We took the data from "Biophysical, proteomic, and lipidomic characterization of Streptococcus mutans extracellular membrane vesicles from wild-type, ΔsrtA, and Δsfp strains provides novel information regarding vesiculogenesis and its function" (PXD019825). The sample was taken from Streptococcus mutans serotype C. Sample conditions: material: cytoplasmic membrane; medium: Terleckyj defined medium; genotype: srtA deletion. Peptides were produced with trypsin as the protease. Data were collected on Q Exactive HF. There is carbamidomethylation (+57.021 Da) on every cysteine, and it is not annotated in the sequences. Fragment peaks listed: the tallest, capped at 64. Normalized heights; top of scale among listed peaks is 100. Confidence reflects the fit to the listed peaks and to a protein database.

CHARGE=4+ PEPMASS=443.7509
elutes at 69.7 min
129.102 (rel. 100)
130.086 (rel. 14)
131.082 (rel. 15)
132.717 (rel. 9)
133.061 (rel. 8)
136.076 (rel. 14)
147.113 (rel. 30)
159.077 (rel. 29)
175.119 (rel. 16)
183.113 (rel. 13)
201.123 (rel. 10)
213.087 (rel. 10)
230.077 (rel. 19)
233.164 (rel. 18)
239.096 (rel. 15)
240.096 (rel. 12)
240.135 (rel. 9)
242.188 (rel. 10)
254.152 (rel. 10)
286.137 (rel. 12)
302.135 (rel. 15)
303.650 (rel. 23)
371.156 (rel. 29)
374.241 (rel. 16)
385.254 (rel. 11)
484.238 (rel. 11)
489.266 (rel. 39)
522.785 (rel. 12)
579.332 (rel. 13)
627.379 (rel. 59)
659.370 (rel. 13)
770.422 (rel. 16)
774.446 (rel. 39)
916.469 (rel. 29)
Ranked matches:
1) ISAETIIKEQGLDNLK (99%)
Modifications: none | Elemental formula: C77H134N20O27 | Precursor error: +1.0 ppm | Bond coverage: 8 of 15 | Neutral mass: 1770.974 Da
Assigned peaks: y(1)-H2O (129.10) | y(1)-NH3 (130.09) | y(1) (147.11) | b(2)-H2O (183.11) | b(2) (201.12) | y(2)-H2O (242.19) | b(3)-H2O (254.15) | int(GLD) (286.14) | int(AET) (302.14) | y(3) (374.24) | b(5)-H2O (484.24) | y(4) (489.27) | y(9)(2+) (522.79) | y(10)(2+) (579.33) | y(6) (659.37) | y(8) (916.47)